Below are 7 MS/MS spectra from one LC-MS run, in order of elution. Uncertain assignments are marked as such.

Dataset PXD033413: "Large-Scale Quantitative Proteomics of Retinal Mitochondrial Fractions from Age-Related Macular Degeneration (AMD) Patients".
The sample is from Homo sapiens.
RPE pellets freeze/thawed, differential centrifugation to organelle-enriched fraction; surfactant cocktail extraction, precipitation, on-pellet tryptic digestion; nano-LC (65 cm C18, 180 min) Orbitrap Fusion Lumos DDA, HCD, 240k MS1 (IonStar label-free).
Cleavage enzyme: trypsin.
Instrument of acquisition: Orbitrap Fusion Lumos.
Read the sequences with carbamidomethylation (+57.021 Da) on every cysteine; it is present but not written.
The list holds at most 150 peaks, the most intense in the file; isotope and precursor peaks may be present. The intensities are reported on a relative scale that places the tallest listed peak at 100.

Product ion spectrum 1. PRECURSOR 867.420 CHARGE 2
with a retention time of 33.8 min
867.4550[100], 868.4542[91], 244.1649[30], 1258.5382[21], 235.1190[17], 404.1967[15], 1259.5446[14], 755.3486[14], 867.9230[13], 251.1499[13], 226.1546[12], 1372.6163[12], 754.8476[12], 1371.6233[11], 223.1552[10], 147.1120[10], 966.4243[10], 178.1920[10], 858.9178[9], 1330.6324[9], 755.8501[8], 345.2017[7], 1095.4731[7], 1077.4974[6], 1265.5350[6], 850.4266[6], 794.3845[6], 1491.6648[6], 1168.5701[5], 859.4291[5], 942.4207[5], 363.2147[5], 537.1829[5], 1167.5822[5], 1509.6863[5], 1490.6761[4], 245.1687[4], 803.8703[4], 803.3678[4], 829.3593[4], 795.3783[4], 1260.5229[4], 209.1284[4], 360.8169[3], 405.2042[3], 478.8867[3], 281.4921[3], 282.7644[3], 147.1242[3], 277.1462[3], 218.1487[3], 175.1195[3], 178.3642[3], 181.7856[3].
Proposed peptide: KPHLYEGDNLYCPK
Certainty: almost certain, 99%
Runners-up: none close
Modifications: only the fixed ones
Residues the ladder does not order: G7-D8, N9-L10
Marked peaks: y1 147.11, y2 244.16, y3 404.20, y6 794.38, y8 966.42, y9 1095.47, y10 1258.54, y11 1371.62, y12(2+) 754.85, y13(2+) 803.37, b2 226.15, b3 363.21, b10 1167.58, b11 1330.63, b12 1490.68, y12-NH3 1491.66, b2-NH3 209.13, b3-H2O 345.20, p-NH3(2+) 858.92, internal-HL-CO 223.16, internal-PH 235.12, internal-HL 251.15, y2 iso1 245.17, y3 iso1 405.20, y12(2+) iso1 755.35, y12(2+) iso2 755.85, y13(2+) iso1 803.87, y10 iso1 1259.54, y11 iso1 1372.62

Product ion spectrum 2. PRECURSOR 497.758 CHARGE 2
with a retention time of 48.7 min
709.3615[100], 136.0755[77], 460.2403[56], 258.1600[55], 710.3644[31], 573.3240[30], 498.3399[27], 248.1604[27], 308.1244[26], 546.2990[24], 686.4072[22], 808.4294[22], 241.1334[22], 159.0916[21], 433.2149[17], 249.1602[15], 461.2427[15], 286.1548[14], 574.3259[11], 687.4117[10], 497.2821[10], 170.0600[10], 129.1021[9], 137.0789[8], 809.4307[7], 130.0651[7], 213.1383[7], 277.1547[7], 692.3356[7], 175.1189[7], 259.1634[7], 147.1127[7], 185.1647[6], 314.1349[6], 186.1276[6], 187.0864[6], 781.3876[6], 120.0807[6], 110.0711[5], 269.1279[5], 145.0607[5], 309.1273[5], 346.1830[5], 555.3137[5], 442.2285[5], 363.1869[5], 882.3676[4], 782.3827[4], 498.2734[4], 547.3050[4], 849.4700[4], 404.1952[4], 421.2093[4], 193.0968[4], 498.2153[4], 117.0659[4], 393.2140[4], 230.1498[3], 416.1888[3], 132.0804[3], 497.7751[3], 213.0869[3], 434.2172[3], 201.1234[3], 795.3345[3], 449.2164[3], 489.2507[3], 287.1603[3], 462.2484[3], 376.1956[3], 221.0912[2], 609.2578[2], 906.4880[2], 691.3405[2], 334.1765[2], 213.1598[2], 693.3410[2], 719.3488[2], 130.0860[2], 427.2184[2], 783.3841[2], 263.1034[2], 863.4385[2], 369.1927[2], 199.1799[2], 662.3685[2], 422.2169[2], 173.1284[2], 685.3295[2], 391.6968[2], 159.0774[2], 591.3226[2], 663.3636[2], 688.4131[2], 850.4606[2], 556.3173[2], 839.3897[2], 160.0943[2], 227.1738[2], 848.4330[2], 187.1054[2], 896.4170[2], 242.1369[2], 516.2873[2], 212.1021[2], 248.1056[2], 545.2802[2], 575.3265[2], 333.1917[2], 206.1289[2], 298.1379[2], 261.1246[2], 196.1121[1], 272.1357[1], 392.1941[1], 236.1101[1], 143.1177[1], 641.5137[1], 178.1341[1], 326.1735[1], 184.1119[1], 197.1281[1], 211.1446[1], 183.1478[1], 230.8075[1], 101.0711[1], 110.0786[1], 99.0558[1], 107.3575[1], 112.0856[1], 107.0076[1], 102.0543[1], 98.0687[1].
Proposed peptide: WVYLSGNR
Certainty: almost certain, 99%
Runners-up: none close
Modifications: none
Residues the ladder does not order: G6-N7
Marked peaks: y1 175.12, y3 346.18, y4 433.21, y5 546.30, y6 709.36, y7 808.43, b2 286.15, b3 449.22, y2-NH3 272.14, y4-NH3 416.19, y6-NH3 692.34, a2 258.16, internal-LS-CO 173.13, internal-LS 201.12, internal-YL-CO 249.16, internal-YL 277.15, immonium R-NH3 112.09, immonium Y 136.08, immonium W 159.09, immonium Y iso1 137.08, immonium W iso1 160.09, a2 iso1 259.16, b2 iso1 287.16, y4 iso1 434.22, y5 iso1 547.31, y6-NH3 iso1 693.34, y6 iso1 710.36, y7 iso1 809.43
Further peaks fit a co-eluting peptide: SGYLLPDTK (2+, m/z 497.27): b2 145.06, y1 147.11, y2 248.16, b3 308.12, y3 363.19, b4 421.21, y4 460.24, y5 573.32, y6 686.41, y7 849.47, y8 906.49

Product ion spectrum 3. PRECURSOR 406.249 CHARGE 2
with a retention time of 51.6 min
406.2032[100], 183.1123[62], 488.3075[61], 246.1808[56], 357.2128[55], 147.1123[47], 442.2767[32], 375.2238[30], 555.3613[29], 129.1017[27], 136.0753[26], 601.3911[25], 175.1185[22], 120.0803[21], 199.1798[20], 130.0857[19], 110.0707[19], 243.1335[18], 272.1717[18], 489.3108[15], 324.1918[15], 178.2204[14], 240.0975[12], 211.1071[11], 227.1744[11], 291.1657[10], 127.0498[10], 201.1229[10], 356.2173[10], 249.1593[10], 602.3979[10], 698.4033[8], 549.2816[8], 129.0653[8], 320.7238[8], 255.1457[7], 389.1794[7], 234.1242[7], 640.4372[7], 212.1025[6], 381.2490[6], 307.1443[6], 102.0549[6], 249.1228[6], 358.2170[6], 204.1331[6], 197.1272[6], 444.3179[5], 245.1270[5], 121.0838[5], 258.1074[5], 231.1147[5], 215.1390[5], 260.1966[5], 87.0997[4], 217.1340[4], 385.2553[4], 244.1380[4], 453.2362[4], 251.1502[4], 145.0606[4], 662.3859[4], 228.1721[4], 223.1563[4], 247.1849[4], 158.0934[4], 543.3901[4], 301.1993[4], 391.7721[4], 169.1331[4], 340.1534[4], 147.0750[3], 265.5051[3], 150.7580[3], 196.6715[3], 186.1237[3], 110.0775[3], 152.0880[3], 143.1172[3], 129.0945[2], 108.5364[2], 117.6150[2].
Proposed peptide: [Gln->pyro-Glu]-QVLDLLK
Certainty: highly likely, 90%
Runners-up: none close
Modifications: cyclisation to pyroglutamate on the N-terminus
Residues the ladder does not order: Q1-V2, D4-L5
Marked peaks: y1 147.11, y2 260.20, y4 488.31, y5 601.39, y5(2+) 301.20, b2 211.11, b3 324.19, y1-H2O 129.10, y1-NH3 130.09, a2 183.11, y4 iso1 489.31, y5 iso1 602.40

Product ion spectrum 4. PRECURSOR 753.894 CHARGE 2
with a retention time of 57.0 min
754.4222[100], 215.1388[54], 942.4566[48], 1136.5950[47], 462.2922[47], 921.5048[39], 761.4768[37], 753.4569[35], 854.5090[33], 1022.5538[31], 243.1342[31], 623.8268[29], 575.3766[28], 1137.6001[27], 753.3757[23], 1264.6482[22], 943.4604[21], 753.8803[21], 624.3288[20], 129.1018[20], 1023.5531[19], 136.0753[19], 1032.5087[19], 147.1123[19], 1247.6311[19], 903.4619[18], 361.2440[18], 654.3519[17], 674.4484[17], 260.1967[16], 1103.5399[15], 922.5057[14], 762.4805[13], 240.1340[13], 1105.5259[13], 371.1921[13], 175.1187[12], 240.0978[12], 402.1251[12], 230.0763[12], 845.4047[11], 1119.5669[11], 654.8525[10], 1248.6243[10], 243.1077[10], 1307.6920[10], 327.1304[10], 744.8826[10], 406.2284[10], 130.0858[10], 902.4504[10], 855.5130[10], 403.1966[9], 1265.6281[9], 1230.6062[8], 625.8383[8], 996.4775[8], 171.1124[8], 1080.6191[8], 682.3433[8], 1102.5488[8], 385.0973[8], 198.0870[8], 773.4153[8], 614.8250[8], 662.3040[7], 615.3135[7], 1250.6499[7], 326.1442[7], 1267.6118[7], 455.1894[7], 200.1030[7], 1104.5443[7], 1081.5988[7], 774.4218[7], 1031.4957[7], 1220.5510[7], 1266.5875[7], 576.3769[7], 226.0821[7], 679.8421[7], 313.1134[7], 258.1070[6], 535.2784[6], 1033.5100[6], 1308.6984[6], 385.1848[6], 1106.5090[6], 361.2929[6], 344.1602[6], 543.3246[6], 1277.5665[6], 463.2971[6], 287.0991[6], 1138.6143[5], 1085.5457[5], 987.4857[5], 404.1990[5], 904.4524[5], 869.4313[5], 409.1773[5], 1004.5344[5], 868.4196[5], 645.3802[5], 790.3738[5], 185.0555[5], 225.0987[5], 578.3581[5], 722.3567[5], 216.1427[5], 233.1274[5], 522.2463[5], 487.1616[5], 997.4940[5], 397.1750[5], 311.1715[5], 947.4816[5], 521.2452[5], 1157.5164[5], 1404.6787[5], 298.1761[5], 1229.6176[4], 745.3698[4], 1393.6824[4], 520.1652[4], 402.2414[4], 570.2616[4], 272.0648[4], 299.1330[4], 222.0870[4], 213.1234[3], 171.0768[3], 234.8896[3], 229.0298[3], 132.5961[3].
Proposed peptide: LEQNTCSVITTLK
Certainty: almost certain, 99%
Runners-up: none close
Modifications: only the fixed ones
Residues the ladder does not order: L1-E2
Marked peaks: y1 147.11, y2 260.20, y3 361.24, y4 462.29, y5 575.38, y6 674.45, y7 761.48, y8 921.50, y9 1022.55, y10 1136.60, y11 1264.65, b2 243.13, b3 371.19, y1-H2O 129.10, y1-NH3 130.09, y9-H2O 1004.53, y10-NH3 1119.57, y11-NH3 1247.63, y11-H2O(2+) 623.83, a2 215.14, p-H2O(2+) 744.88, internal-EQ-H2O 240.10, internal-QN 243.11, internal-EQ 258.11, a2 iso1 216.14, y4 iso1 463.30, y5 iso1 576.38, y11-H2O(2+) iso1 624.33, y7 iso1 762.48, y8 iso1 922.51, y9 iso1 1023.55, y10 iso1 1137.60, y11-NH3 iso1 1248.62
Further peaks fit a co-eluting peptide: DNGDYPYFETSAK (2+, m/z 753.82): b2 230.08, b3 287.10, b4 402.13, y4 406.23, y6 682.34, y7 845.40, y8 942.46, y9 1105.53, y10 1220.55, y11 1277.57

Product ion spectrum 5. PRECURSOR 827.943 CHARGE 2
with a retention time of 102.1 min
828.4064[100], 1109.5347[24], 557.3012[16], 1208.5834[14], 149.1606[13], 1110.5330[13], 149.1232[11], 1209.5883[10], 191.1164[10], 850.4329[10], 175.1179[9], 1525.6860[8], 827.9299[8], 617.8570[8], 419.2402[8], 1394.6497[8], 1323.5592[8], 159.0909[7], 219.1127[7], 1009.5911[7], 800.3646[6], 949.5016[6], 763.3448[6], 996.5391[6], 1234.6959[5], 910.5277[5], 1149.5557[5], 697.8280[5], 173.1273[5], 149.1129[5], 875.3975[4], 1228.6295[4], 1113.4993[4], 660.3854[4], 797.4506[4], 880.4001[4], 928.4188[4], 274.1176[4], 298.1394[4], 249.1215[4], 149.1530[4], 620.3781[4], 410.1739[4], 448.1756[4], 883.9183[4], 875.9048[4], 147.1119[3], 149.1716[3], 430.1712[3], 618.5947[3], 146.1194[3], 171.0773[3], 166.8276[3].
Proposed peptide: FESGPGAVIHSLLAEK
Certainty: highly likely, 90%
Runners-up: none close
Modifications: none
Residues the ladder does not order: F1-G4, P5-A7, S11-E15
Marked peaks: y1 147.11, y6 660.39, y7 797.45, y8 910.53, y9 1009.59, y12 1234.70, y12(2+) 617.86, a2 249.12
Further peaks fit a co-eluting peptide: SNAHYNLQNAFNLAEQHLGLTK (3+, m/z 828.42): b4 410.17, b7 800.36, b8 928.42, y9 996.54, b10 1113.50

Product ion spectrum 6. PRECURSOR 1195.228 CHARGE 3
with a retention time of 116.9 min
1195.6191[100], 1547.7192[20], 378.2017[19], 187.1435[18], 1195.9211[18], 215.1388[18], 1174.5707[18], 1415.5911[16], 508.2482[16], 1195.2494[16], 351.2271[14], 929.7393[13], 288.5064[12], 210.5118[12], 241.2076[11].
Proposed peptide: TLYLTYCANHPSAVNVLTEHSEELGEFMETK
Certainty: about even, 60%
Runners-up: none close
Marked peaks: y4 508.25, b2 215.14, b3 378.20, a2 187.14

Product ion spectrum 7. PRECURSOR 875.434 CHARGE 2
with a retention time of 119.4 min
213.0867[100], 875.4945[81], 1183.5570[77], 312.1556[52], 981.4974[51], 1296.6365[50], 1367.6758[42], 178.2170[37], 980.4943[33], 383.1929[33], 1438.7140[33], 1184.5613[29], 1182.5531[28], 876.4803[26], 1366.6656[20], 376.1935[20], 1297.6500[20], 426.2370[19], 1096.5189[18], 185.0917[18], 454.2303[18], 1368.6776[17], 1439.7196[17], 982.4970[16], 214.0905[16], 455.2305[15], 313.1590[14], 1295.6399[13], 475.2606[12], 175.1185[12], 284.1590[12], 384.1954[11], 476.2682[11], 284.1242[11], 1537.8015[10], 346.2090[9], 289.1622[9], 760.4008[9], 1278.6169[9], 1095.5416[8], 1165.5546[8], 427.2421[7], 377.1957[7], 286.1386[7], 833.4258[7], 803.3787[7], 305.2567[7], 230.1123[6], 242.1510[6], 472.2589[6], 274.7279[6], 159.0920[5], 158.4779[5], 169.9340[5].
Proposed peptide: [Acetyl]-APTIQTQAQREDGHR
Certainty: highly likely, 90%
Runners-up: none close
Modifications: acetylation on the N-terminus
Residues the ladder does not order: A1-T3, I4-T6, Q7-Q9, R10-H14
Marked peaks: y1 175.12, y9 1096.52, b3 312.16, b9 981.50, a3 284.16, b3 iso1 313.16, b9 iso1 982.50